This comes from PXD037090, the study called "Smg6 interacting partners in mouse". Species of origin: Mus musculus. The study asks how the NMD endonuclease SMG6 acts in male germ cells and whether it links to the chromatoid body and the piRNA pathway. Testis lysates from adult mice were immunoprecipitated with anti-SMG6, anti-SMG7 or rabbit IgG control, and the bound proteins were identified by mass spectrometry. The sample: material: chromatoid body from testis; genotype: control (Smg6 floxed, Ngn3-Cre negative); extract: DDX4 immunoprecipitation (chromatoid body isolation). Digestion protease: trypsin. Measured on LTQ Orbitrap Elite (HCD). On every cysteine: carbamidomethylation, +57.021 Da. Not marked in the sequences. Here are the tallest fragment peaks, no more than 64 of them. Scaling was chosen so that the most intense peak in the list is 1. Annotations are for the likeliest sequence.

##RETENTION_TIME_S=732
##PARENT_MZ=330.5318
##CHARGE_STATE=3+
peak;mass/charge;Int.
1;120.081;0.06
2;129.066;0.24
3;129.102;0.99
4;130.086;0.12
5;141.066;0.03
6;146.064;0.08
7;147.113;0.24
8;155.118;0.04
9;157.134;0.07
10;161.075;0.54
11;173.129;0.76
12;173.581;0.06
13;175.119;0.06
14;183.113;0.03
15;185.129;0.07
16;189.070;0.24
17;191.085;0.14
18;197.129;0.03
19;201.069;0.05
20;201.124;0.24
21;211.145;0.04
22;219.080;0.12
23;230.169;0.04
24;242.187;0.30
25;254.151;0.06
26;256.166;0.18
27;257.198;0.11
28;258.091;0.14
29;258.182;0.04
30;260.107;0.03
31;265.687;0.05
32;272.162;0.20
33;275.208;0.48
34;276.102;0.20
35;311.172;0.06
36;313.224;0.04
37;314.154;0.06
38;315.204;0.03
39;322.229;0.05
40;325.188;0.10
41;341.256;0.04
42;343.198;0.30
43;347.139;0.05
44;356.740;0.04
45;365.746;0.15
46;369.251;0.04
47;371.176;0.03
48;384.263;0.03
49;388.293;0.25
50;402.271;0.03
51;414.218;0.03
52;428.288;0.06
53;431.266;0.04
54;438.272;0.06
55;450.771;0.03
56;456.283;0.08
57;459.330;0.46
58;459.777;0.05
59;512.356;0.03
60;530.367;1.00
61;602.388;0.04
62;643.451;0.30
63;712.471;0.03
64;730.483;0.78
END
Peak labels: b2 129.066; y1-H2O 129.102; y1-NH3 130.086; y1 147.113; int(LA-CO) 157.134; int(GM-CO) 161.075; int(SL-CO) 173.129; int(SL-H2O) 183.113; int(LA) 185.129; int(GM) 189.070; int(MS-CO) 191.085; int(MS-H2O) 201.069; int(SL) 201.124; int(MS) 219.080; y4 2+ 230.169; int(LK) 242.187; int(SLA-H2O) 254.151; int(LAA) 256.166; y2-H2O 257.198; int(GMS-H2O) 258.091; y2-NH3 258.182; b3 260.107; y5 2+ 265.687; int(SLA) 272.162; y2 275.208; int(GMS) 276.102; int(ALK) 313.224; y6 2+ 322.229; int(SLAA) 343.198; b4 347.139; y7-H2O 2+ 356.740; y7 2+ 365.746; int(LAAL) 369.251; int(AALK) 384.263; y3 388.293; y8 2+ 431.266; y9-H2O 2+ 450.771; y4 459.330; y9 2+ 459.777; y5 530.367; y6 643.451; y7-H2O 712.471; y7 730.483
Rank 1: AGMSLAALKK, 99%
Mods: none
Elemental formula: C43H80N12O12S
Intensity explained: 90%
Bonds covered: 9 of 9
Measured neutral mass: 988.574 Da